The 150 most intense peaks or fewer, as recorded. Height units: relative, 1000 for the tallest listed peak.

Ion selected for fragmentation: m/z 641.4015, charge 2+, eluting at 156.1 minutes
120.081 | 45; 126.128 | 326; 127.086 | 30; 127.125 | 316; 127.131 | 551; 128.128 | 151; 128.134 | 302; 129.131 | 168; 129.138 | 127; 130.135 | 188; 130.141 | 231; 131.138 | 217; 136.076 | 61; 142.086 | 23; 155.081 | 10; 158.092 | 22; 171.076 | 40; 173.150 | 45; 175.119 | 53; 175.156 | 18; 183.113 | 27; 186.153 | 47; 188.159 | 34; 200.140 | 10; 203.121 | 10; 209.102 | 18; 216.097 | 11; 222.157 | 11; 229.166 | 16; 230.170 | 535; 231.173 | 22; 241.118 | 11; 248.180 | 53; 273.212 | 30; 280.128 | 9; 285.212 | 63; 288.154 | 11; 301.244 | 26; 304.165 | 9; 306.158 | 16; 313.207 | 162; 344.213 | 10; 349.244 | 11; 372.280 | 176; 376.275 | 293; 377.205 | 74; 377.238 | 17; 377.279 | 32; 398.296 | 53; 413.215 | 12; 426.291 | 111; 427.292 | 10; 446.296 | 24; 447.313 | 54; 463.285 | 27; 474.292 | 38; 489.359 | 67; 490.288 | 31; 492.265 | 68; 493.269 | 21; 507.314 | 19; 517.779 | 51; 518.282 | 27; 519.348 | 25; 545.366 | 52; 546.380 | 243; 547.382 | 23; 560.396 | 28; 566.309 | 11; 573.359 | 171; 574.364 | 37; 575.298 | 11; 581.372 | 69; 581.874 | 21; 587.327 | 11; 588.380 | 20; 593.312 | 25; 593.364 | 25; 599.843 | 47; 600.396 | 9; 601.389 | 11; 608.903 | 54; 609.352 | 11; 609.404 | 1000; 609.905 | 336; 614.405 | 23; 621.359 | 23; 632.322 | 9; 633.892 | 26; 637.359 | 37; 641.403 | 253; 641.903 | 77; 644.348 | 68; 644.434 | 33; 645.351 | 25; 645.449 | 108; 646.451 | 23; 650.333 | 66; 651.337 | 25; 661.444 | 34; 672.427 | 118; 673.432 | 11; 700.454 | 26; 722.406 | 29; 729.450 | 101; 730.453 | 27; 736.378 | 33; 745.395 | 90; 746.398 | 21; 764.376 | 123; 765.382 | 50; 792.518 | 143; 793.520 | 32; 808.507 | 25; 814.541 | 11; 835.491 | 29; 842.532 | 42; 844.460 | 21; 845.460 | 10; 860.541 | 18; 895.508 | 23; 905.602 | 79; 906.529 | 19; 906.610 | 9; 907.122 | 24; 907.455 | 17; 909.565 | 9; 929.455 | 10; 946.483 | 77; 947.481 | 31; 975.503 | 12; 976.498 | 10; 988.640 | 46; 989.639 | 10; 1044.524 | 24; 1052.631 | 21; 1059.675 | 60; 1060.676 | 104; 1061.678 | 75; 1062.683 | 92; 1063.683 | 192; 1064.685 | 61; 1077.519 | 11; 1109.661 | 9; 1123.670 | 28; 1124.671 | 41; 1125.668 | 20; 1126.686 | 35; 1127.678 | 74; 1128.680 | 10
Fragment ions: y1 376.28, y2 489.36, y3 546.38, y4 645.45, y5 792.52, y6 905.60, b1 377.21, b2 490.29, b3 637.36, b6 906.53, b2-CH4SO 426.29, b3-CH4SO 573.36, b4-CH4SO 672.43, b5-CH4SO 729.45, b6-CH4SO 842.53, prec-CH4SO²⁺ 609.40, prec²⁺ 641.40, F immonium 120.08, intact tag 230.17, reporter 126.13, reporter 127.13, reporter 127.13, reporter 128.13, reporter 128.13, reporter 129.13, reporter 129.14, reporter 130.14, reporter 130.14, reporter 131.14, intact tag+i 231.17, y1+i 377.28, b2-CH4SO+i 427.29, y3+i 547.38, b3-CH4SO+i 574.36, prec-CH4SO²⁺+i 609.91, prec²⁺+i 641.90, y4+i 646.45, b4-CH4SO+i 673.43, b5-CH4SO+i 730.45, y5+i 793.52, y6+i 906.61
Top hit: (tmt)-M(ox)IFVGIK(tmt)
Assignment confidence: 0.99
PTMs: a TMT 6/10/11-plex tag on the N-terminus, oxidation on M1 and a TMT 6/10/11-plex tag on K7
Elemental formula: C55[13C]8H106N10[15N]2O13S
Mass error: -3.7 ppm
Explained intensity: 63%
Cleavages seen: 6 of 6
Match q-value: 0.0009
Source protein: Cytochrome c (CYCS, P99999)
Organism: Homo sapiens
Order not shown by the fragments: none

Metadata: This one is from Homo sapiens. Recorded for this sample: material: lung tissue; clinical group: never-smoker lung adenocarcinoma without EGFR or ALK alteration; extract: tryptic peptides, high-pH reversed-phase fraction, global proteome; fraction: 10. Proteins were subjected to digestion with trypsin. Instrument = Q Exactive; fragmentation = HCD.